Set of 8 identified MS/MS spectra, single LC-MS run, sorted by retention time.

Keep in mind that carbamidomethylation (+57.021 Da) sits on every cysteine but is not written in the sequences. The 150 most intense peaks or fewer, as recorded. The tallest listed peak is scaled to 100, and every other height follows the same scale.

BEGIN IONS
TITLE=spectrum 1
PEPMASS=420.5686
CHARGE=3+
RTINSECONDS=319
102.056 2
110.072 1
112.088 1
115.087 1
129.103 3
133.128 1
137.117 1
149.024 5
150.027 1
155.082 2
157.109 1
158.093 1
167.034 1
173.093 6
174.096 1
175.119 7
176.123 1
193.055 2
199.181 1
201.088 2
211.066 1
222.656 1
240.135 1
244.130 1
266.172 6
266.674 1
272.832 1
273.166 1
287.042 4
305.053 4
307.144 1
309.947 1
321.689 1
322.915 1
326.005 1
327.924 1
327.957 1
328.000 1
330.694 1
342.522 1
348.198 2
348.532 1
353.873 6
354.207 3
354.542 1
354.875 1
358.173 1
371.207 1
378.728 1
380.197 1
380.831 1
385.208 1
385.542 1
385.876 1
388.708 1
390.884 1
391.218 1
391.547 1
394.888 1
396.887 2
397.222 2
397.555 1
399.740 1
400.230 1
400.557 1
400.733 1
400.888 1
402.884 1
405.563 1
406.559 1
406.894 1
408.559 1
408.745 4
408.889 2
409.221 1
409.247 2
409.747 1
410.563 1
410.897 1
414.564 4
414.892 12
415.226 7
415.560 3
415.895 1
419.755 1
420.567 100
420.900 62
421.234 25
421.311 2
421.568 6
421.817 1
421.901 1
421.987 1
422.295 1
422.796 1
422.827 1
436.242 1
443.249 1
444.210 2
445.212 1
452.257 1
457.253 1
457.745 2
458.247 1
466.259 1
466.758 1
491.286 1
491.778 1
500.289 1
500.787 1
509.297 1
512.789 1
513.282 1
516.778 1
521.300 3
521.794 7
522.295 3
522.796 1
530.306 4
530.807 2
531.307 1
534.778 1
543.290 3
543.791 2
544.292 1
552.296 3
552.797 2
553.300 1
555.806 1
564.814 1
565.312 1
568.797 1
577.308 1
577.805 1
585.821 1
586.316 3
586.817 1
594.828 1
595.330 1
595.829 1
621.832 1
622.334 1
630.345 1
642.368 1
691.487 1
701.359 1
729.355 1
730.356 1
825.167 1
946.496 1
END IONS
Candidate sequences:
#1 AEKDRESLRR (0.99)
Theoretical neutral mass: 1258.6742 Da
Bonds covered: 8 of 9
Fragment annotation:
102.056 imm E
112.088 imm R-NH3
157.109 y1-H2O
158.093 y1-NH3
173.093 a2
174.096 a2 isotope
175.119 y1
176.123 y1 isotope
201.088 b2
222.656 y3 2+
244.130 internal-KD
266.172 y4 2+
266.674 y4 2+ isotope
321.689 y5-H2O 2+
330.694 y5 2+
353.873 y8 3+
354.207 y8 3+ isotope
354.542 y8 3+ 2nd isotope
354.875 y8 3+ 3rd isotope
396.887 y9 3+
397.222 y9 3+ isotope
397.555 y9 3+ 2nd isotope
399.740 y6-H2O 2+
400.230 y6-NH3 2+
400.733 y6-NH3 2+ isotope
408.745 y6 2+
409.247 y6 2+ isotope
409.747 y6 2+ 2nd isotope
414.564 precursor-H2O 3+
414.892 precursor-NH3 3+
415.226 precursor-NH3 3+ isotope
415.560 precursor-NH3 3+ 2nd isotope
415.895 precursor-NH3 3+ 3rd isotope
420.567 precursor 3+
420.900 precursor 3+ isotope
421.234 precursor 3+ 2nd isotope
421.568 precursor 3+ 3rd isotope
444.210 b4
445.212 b4 isotope
457.253 y7-H2O 2+
457.745 y7-NH3 2+
458.247 y7-NH3 2+ isotope
466.259 y7 2+
466.758 y7 2+ isotope
521.300 y8-H2O 2+
521.794 y8-NH3 2+
522.295 y8-NH3 2+ isotope
522.796 y8-NH3 2+ 2nd isotope
530.306 y8 2+
530.807 y8 2+ isotope
531.307 y8 2+ 2nd isotope
534.778 b9-NH3 2+
543.290 b9 2+
543.791 b9 2+ isotope
544.292 b9 2+ 2nd isotope
585.821 y9-H2O 2+
586.316 y9-NH3 2+
586.817 y9-NH3 2+ isotope
594.828 y9 2+
595.330 y9 2+ isotope
595.829 y9 2+ 2nd isotope
630.345 precursor 2+
642.368 y5-H2O
701.359 a6
729.355 b6
730.356 b6 isotope

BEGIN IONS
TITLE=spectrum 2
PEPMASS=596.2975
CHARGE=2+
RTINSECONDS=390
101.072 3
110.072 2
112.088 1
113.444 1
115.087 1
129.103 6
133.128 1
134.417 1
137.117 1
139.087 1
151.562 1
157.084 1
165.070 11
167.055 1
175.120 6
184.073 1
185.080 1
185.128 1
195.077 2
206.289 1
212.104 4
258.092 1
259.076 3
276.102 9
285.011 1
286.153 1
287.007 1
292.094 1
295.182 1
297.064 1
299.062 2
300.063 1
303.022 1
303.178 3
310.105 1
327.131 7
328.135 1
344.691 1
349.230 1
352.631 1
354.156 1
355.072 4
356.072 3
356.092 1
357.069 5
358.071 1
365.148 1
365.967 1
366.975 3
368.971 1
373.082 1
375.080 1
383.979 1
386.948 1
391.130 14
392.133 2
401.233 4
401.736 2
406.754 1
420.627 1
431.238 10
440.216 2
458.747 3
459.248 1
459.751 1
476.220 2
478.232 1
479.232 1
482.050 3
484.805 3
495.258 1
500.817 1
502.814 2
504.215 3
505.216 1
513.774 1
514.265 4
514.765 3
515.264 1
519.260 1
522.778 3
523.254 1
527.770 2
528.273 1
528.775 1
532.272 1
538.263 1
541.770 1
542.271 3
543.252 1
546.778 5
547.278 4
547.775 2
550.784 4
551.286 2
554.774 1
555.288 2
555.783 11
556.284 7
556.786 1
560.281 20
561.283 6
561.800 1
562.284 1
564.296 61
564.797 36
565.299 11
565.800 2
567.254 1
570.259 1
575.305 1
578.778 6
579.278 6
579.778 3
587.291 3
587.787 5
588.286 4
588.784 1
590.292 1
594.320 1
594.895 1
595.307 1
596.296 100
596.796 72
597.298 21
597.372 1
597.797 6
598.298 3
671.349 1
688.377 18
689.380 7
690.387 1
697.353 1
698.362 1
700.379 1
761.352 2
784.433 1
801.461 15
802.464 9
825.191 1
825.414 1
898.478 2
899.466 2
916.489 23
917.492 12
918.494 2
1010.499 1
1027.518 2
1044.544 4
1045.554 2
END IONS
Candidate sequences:
#1 M[+15.9949]QDLKEQQR (0.99)
Theoretical neutral mass: 1190.5714 Da
Bonds covered: 8 of 8
Fragment annotation:
101.072 imm Q
112.088 imm R-NH3
175.120 y1
212.104 b2-CH4SO
258.092 b2-H2O
259.076 b2-NH3
276.102 b2
286.153 y2-NH3
303.178 y2
327.131 b3-CH4SO
328.135 b3-CH4SO isotope
344.691 y5 2+
391.130 b3
392.133 b3 isotope
401.233 y6 2+
401.736 y6 2+ isotope
431.238 y3
440.216 b4-CH4SO
458.747 y7 2+
459.248 y7 2+ isotope
459.751 y7 2+ 2nd isotope
476.220 a4
504.215 b4
505.216 b4 isotope
513.774 y8-H2O 2+
514.265 y8-NH3 2+
514.765 y8-NH3 2+ isotope
515.264 y8-NH3 2+ 2nd isotope
522.778 y8 2+
542.271 y4-H2O
543.252 y4-NH3
560.281 y4
561.283 y4 isotope
562.284 y4 2nd isotope
564.296 precursor-CH4SO 2+
564.797 precursor-CH4SO 2+ isotope
565.299 precursor-CH4SO 2+ 2nd isotope
565.800 precursor-CH4SO 2+ 3rd isotope
587.291 precursor-H2O 2+
587.787 precursor-NH3 2+
588.286 precursor-NH3 2+ isotope
588.784 precursor-NH3 2+ 2nd isotope
596.296 precursor 2+
596.796 precursor 2+ isotope
597.298 precursor 2+ 2nd isotope
597.797 precursor 2+ 3rd isotope
671.349 y5-NH3
688.377 y5
689.380 y5 isotope
690.387 y5 2nd isotope
697.353 b6-CH4SO
698.362 b6-CH4SO isotope
761.352 b6
784.433 y6-NH3
801.461 y6
802.464 y6 isotope
825.414 b7-CH4SO
898.478 y7-H2O
899.466 y7-NH3
916.489 y7
917.492 y7 isotope
918.494 y7 2nd isotope
1027.518 y8-NH3
1044.544 y8
1045.554 y8 isotope

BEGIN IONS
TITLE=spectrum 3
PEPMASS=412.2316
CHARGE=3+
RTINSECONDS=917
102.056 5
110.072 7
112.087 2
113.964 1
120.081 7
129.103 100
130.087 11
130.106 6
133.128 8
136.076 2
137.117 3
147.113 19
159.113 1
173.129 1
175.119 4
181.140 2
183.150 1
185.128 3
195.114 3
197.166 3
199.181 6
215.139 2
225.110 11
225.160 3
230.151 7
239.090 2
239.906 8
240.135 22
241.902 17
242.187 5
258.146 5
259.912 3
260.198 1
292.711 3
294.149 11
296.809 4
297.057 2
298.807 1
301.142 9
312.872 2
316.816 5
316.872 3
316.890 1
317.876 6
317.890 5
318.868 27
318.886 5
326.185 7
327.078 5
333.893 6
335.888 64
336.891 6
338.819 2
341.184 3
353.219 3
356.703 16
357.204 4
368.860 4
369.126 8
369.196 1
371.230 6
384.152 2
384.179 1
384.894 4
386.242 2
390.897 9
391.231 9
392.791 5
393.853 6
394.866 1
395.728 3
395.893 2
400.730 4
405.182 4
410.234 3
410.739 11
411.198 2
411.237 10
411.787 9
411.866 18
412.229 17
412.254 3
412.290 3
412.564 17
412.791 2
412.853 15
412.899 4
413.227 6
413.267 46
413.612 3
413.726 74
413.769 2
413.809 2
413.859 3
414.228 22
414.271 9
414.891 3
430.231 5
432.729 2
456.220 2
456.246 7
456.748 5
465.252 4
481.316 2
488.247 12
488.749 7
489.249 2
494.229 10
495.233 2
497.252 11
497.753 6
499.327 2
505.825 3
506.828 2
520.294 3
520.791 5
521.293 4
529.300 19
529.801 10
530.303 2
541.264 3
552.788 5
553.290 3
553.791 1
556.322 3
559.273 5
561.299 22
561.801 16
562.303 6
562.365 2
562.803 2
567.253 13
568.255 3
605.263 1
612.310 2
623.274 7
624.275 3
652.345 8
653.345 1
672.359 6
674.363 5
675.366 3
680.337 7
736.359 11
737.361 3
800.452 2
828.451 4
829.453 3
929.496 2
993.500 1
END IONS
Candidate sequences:
#1 LKEKLEAEM[+15.9949]K (0.99)
Theoretical neutral mass: 1233.6639 Da
Bonds covered: 8 of 9
Fragment annotation:
102.056 imm E
129.103 y1-H2O
130.087 y1-NH3
130.106 y1-H2O isotope
147.113 y1
225.160 b2-NH3
230.151 y2-CH4SO
242.187 b2
294.149 y2
353.219 b3-H2O
371.230 b3
386.242 internal-KEK
390.897 precursor-CH4SO 3+
391.231 precursor-CH4SO 3+ isotope
400.730 y7-CH4SO 2+
405.182 y3-H2O
412.229 precursor 3+
412.564 precursor 3+ isotope
412.899 precursor 3+ 2nd isotope
430.231 y4-CH4SO
432.729 y7 2+
465.252 y8-CH4SO 2+
481.316 b4-H2O
488.247 y8-H2O 2+
488.749 y8-H2O 2+ isotope
489.249 y8-H2O 2+ 2nd isotope
494.229 y4
495.233 y4 isotope
497.252 y8 2+
497.753 y8 2+ isotope
499.327 b4
529.300 y9-CH4SO 2+
529.801 y9-CH4SO 2+ isotope
530.303 y9-CH4SO 2+ 2nd isotope
552.788 y9-NH3 2+
553.290 y9-NH3 2+ isotope
553.791 y9-NH3 2+ 2nd isotope
559.273 y5-CH4SO
561.299 y9 2+
561.801 y9 2+ isotope
562.303 y9 2+ 2nd isotope
562.803 y9 2+ 3rd isotope
605.263 y5-H2O
623.274 y5
624.275 y5 isotope
672.359 y6-CH4SO
736.359 y6
737.361 y6 isotope
800.452 y7-CH4SO
929.496 y8-CH4SO
993.500 y8

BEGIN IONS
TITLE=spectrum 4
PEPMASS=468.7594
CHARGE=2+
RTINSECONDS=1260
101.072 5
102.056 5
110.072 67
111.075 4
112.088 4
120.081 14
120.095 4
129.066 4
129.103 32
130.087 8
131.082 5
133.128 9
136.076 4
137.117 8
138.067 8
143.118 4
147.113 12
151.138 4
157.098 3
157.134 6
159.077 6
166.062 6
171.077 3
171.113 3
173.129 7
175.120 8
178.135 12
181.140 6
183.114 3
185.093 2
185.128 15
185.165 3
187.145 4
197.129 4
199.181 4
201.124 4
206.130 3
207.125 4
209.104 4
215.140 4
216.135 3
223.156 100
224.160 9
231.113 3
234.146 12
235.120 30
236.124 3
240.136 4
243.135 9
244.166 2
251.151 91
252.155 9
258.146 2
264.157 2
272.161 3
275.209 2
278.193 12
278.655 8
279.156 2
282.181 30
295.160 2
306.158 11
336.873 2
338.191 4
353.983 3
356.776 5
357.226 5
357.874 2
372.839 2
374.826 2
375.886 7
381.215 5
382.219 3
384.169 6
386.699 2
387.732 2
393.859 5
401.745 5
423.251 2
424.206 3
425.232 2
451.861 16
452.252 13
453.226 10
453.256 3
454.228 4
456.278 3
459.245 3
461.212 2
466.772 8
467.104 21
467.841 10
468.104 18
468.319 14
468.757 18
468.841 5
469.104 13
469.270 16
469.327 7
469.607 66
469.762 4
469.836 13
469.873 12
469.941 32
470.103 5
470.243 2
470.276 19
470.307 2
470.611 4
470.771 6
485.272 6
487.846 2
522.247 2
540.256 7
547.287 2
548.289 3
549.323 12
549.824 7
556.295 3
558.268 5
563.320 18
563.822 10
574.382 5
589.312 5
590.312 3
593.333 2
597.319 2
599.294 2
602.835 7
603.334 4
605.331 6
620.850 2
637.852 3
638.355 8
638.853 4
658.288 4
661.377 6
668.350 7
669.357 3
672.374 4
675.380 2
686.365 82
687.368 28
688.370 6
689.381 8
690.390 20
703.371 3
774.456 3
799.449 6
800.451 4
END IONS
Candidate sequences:
#1 HLPHAFSK (0.99)
Theoretical neutral mass: 935.4977 Da
Bonds covered: 7 of 7
Fragment annotation:
110.072 imm H
111.075 imm H isotope
120.081 imm F
129.103 y1-H2O
130.087 y1-NH3
147.113 y1
207.125 internal-PH-CO
209.104 internal-HA
216.135 y2-H2O
223.156 a2
224.160 a2 isotope
234.146 y2
235.120 internal-PH
236.124 internal-PH isotope
243.135 b4 2+
251.151 b2
252.155 b2 isotope
278.655 b5 2+
279.156 b5 2+ isotope
295.160 y5 2+
306.158 internal-PHA
381.215 y3
382.219 y3 isotope
386.699 b7-H2O 2+
452.252 y4
453.226 internal-PHAF
453.256 y4 isotope
454.228 internal-PHAF isotope
468.757 precursor 2+
540.256 internal-PHAFS
589.312 y5
590.312 y5 isotope
668.350 y6-H2O
669.357 y6-H2O isotope
675.380 a6
686.365 y6
687.368 y6 isotope
688.370 y6 2nd isotope
703.371 b6
799.449 y7
800.451 y7 isotope

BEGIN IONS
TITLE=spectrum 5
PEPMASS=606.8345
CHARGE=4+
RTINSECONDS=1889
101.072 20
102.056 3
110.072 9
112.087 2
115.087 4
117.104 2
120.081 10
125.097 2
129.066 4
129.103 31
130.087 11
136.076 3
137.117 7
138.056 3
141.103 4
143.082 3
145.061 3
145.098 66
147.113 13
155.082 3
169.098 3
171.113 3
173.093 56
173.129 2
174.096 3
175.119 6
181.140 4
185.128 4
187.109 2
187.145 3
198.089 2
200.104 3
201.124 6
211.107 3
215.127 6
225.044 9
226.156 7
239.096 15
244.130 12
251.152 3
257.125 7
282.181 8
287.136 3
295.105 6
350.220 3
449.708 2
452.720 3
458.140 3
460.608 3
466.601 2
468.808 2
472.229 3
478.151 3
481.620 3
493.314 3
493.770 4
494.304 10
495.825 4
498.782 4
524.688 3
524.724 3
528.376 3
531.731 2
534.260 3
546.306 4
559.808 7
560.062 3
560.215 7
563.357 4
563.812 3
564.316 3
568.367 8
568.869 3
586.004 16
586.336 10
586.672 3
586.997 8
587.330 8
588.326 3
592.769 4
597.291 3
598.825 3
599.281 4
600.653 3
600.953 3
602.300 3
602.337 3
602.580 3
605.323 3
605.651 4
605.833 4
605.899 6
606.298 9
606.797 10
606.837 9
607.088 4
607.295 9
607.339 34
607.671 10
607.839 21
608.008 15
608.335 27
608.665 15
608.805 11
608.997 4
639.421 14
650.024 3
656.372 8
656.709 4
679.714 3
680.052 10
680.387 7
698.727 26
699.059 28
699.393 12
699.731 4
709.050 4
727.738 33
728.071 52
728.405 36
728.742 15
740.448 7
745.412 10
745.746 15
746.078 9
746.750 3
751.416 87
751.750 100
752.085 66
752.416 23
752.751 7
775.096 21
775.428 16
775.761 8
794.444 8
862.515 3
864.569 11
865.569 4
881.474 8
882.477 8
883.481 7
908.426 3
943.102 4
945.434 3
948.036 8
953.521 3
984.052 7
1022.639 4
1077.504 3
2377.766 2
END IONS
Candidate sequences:
#1 TAASGAAGDKDTKDISAPKPGPLKK (0.99)
Theoretical neutral mass: 2423.3020 Da
Bonds covered: 12 of 24
Fragment annotation:
101.072 internal-GA-CO
115.087 internal-AA-CO
129.066 internal-GA
129.103 y1-H2O
130.087 y1-NH3
141.103 internal-AP-CO
143.082 internal-AA
145.061 internal-SG
145.098 a2
147.113 y1
155.082 b2-H2O
169.098 internal-AP
173.093 b2
173.129 internal-IS-CO
174.096 b2 isotope
200.104 internal-GAA
201.124 internal-IS
226.156 internal-PK
244.130 b3
257.125 internal-GAAG
287.136 internal-AASG
493.314 internal-PGPLK
563.812 y23 4+
568.367 y11 2+
568.869 y11 2+ isotope
602.337 precursor-H2O 4+
602.580 precursor-NH3 4+
606.837 precursor 4+
607.088 precursor 4+ isotope
639.421 y6
679.714 y20 3+
698.727 y21 3+
699.059 y21 3+ isotope
699.393 y21 3+ 2nd isotope
699.731 y21 3+ 3rd isotope
727.738 y22 3+
728.071 y22 3+ isotope
728.405 y22 3+ 2nd isotope
728.742 y22 3+ 3rd isotope
740.448 y14 2+
751.416 y23 3+
751.750 y23 3+ isotope
752.085 y23 3+ 2nd isotope
752.416 y23 3+ 3rd isotope
775.096 y24 3+
775.428 y24 3+ isotope
775.761 y24 3+ 2nd isotope
864.569 y8
865.569 y8 isotope
945.434 b11
948.036 y18 2+
1022.639 y10

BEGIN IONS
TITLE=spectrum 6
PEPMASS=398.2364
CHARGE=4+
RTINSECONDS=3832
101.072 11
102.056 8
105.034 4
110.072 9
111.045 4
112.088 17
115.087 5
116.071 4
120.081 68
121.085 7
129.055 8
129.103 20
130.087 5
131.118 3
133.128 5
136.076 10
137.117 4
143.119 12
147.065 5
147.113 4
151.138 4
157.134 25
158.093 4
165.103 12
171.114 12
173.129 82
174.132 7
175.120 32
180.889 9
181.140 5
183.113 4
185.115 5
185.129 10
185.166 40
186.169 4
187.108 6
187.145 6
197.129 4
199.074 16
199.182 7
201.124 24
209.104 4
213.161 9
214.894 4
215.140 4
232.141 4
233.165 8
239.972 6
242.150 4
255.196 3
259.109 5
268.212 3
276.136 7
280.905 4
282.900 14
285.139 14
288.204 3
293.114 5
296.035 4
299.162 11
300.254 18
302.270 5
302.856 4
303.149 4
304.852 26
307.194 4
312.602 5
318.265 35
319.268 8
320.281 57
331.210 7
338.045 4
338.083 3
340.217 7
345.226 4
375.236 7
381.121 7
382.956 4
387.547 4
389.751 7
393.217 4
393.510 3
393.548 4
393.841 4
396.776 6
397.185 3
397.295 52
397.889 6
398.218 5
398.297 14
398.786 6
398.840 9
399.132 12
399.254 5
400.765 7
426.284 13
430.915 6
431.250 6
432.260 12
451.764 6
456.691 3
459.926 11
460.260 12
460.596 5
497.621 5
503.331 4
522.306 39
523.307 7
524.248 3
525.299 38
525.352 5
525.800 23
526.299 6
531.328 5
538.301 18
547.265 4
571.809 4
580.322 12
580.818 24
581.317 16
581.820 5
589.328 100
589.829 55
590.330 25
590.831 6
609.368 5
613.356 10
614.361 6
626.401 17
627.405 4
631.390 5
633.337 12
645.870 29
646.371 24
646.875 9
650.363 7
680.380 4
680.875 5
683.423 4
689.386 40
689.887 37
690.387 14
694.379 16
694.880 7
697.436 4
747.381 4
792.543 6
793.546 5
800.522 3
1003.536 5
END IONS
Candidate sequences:
#1 VLSLQFRDQSLKR (0.99)
Theoretical neutral mass: 1588.9049 Da
Bonds covered: 9 of 12
Fragment annotation:
101.072 imm Q
112.088 imm R-NH3
120.081 imm F
121.085 imm F isotope
158.093 y1-NH3
175.120 y1
185.166 a2
186.169 a2 isotope
213.161 b2
307.194 y5-H2O 2+
393.217 y9 3+
393.548 y9 3+ isotope
430.915 y10 3+
431.250 y10 3+ isotope
451.764 y7 2+
459.926 y11 3+
460.260 y11 3+ isotope
460.596 y11 3+ 2nd isotope
497.621 y12 3+
503.331 y4
525.299 y8 2+
525.800 y8 2+ isotope
526.299 y8 2+ 2nd isotope
547.265 internal-QFRD
580.322 y9-H2O 2+
580.818 y9-NH3 2+
581.317 y9-NH3 2+ isotope
581.820 y9-NH3 2+ 2nd isotope
589.328 y9 2+
589.829 y9 2+ isotope
590.330 y9 2+ 2nd isotope
590.831 y9 2+ 3rd isotope
631.390 y5
645.870 y10 2+
646.371 y10 2+ isotope
646.875 y10 2+ 2nd isotope
680.380 y11-H2O 2+
680.875 y11-NH3 2+
689.386 y11 2+
689.887 y11 2+ isotope
690.387 y11 2+ 2nd isotope

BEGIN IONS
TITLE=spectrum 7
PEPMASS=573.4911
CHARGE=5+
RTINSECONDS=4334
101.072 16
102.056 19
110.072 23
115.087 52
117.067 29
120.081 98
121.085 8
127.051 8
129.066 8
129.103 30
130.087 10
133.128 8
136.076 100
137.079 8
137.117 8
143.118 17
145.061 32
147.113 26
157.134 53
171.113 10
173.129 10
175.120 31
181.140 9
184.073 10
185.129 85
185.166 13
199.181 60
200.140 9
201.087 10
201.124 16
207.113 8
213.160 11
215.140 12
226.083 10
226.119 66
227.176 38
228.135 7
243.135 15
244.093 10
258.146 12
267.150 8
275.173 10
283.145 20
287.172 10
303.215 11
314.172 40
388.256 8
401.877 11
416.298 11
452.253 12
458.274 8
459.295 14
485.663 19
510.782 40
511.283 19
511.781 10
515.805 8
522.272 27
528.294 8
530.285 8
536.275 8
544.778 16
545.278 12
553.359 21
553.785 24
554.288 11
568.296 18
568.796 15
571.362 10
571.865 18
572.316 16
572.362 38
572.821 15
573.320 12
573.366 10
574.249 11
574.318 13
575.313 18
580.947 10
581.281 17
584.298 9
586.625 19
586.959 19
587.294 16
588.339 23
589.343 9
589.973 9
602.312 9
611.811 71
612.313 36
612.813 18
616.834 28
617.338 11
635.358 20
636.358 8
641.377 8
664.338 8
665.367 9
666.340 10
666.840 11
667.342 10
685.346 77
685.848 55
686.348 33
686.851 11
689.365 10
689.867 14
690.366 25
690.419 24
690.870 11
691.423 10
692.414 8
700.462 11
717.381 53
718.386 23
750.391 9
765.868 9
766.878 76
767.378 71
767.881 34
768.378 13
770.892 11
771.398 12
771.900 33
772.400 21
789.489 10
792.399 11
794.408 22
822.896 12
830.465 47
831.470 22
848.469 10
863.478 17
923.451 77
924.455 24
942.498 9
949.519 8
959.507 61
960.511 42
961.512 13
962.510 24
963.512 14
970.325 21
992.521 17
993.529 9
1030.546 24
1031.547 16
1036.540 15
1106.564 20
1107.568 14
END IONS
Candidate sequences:
#1 GSGLQGHIIENPQYFSDACVHHIKR (0.99)
Theoretical neutral mass: 2862.3984 Da
Bonds covered: 18 of 24
Fragment annotation:
101.072 imm Q
102.056 imm E
110.072 imm H
117.067 a2
120.081 imm F
121.085 imm F isotope
127.051 b2-H2O
136.076 imm Y
137.079 imm Y isotope
145.061 b2
175.120 y1
184.073 b3-H2O
200.140 y3-NH3 2+
258.146 internal-SGL
303.215 y2
416.298 y3
510.782 y8 2+
511.283 y8 2+ isotope
511.781 y8 2+ 2nd isotope
544.778 b11-H2O 2+
545.278 b11-H2O 2+ isotope
553.359 y4
553.785 b11 2+
554.288 b11 2+ isotope
568.296 y9 2+
568.796 y9 2+ isotope
586.625 y14 3+
586.959 y14 3+ isotope
587.294 y14 3+ 2nd isotope
602.312 b12 2+
611.811 y10 2+
612.313 y10 2+ isotope
612.813 y10 2+ 2nd isotope
666.340 b13 2+
666.840 b13 2+ isotope
667.342 b13 2+ 2nd isotope
685.346 y11 2+
685.848 y11 2+ isotope
686.348 y11 2+ 2nd isotope
686.851 y11 2+ 3rd isotope
690.419 y5
691.423 y5 isotope
750.391 b8
766.878 y12 2+
767.378 y12 2+ isotope
767.881 y12 2+ 2nd isotope
768.378 y12 2+ 3rd isotope
789.489 y6
863.478 b9
949.519 y7
992.521 b10
993.529 b10 isotope
1106.564 b11
1107.568 b11 isotope

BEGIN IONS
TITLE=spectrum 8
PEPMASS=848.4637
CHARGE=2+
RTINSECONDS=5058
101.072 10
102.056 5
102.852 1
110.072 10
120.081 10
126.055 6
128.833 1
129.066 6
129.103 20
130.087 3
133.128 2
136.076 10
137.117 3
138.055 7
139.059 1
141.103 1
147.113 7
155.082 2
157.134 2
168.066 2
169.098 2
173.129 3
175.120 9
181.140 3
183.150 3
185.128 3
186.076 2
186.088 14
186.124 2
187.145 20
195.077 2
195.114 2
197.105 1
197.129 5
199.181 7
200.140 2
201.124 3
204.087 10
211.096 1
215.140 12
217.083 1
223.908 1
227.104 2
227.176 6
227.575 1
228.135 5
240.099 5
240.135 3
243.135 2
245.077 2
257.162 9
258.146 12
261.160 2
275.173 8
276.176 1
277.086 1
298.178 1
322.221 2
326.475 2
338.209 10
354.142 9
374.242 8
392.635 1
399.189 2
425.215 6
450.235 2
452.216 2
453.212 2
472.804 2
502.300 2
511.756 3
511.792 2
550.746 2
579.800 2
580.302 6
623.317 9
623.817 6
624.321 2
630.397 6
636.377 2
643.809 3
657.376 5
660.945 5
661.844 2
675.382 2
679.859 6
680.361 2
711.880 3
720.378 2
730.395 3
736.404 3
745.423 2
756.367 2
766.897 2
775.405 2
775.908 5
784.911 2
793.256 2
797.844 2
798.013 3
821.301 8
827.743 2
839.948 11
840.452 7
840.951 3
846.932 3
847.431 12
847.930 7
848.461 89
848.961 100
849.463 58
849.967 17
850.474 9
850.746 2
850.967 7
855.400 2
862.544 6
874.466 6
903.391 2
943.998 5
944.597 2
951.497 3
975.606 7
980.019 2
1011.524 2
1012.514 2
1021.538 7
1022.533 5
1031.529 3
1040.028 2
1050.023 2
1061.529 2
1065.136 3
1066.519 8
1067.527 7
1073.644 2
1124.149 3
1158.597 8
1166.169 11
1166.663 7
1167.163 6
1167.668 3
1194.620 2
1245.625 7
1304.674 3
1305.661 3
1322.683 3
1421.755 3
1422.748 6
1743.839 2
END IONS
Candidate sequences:
#1 [-17.0265]-QIILSHFEDKQVQK (0.99)
Theoretical neutral mass: 1694.8992 Da
Bonds covered: 12 of 13
Fragment annotation:
101.072 imm Q
102.056 imm E
110.072 imm H
120.081 imm F
129.103 y1-H2O
130.087 y1-NH3
147.113 y1
197.129 a2
257.162 y2-H2O
258.146 y2-NH3
275.173 y2
276.176 y2 isotope
338.209 b3
374.242 y3
502.300 y4
579.800 y9 2+
623.317 y10 2+
623.817 y10 2+ isotope
624.321 y10 2+ 2nd isotope
630.397 y5
657.376 b6-H2O
661.844 b11 2+
675.382 b6
679.859 y11 2+
680.361 y11 2+ isotope
736.404 y12 2+
745.423 y6
766.897 b13-NH3 2+
775.405 b13 2+
839.948 precursor-NH3 2+
840.452 precursor-NH3 2+ isotope
840.951 precursor-NH3 2+ 2nd isotope
848.461 precursor 2+
848.961 precursor 2+ isotope
849.463 precursor 2+ 2nd isotope
849.967 precursor 2+ 3rd isotope
874.466 y7
951.497 b8
1021.538 y8
1022.533 y8 isotope
1066.519 b9
1067.527 b9 isotope
1158.597 y9
1194.620 b10
1245.625 y10
1304.674 b11-H2O
1305.661 b11-NH3
1322.683 b11
1421.755 b12

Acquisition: Species: Homo sapiens. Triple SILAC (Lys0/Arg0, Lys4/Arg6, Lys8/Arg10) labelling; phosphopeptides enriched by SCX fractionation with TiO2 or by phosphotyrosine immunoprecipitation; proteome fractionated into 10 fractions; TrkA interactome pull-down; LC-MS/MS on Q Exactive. Sample details: strain: SH-SY5Y; material: cells; genotype: tetracycline-inducible TrkA expression, induced; treatment: NGF, unstimulated control (SILAC mix); method: Q Exactive, triple SILAC labelling; extract: TrkA interactome pull-down; silac time points: 0, 5, 10 min. Proteolysis: trypsin. Fragmentation mode: HCD.